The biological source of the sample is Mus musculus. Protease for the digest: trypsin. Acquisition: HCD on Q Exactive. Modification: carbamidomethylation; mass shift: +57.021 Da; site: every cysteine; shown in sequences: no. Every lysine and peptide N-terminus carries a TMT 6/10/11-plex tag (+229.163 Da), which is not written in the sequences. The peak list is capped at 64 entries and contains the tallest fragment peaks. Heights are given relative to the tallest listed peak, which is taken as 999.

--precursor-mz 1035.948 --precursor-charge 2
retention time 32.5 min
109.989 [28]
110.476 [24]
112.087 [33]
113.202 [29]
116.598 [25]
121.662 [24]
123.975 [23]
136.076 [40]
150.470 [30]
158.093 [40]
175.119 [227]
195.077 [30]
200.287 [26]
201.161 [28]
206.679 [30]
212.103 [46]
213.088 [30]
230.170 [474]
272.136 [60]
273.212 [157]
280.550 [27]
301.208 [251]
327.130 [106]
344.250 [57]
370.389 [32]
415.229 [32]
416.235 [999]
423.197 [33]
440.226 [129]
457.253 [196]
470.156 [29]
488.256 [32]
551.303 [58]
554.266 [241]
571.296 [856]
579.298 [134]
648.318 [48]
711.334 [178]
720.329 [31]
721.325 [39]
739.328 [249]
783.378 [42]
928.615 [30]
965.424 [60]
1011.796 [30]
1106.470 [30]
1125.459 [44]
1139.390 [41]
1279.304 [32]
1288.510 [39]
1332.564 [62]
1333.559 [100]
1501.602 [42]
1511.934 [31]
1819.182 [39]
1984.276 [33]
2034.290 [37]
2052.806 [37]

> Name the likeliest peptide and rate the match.
ADYCPECYPDNPANR
Match probability: 99%

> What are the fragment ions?
112.087 (imm R-NH3), 136.076 (imm Y), 158.093 (y1-NH3), 175.119 (y1), 212.103 (internal-NP), 213.088 (internal-PD), 230.170 (tag ion), 272.136 (y2-NH3), 273.212 (a1), 301.208 (b1), 327.130 (internal-PDN), 416.235 (b2), 440.226 (y4-NH3), 457.253 (y4), 551.303 (a3), 554.266 (y5-NH3), 571.296 (y5), 579.298 (b3), 711.334 (a4), 721.325 (b4-H2O), 739.328 (b4), 783.378 (y7), 965.424 (b6), 1106.470 (y9), 1125.459 (b7), 1288.510 (b8), 1332.564 (y11), 1333.559 (y11 iso1)

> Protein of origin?
Torsin-1A-interacting protein 2, isoform IFRG15 (Tor1aip2, Q9ER81), residues 46 to 60.

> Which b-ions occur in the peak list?
b1, b2, b3, b4, b6, b7 and b8.

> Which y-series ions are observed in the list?
y1, y4, y5, y7, y9 and y11.

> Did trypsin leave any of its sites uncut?
None were missed.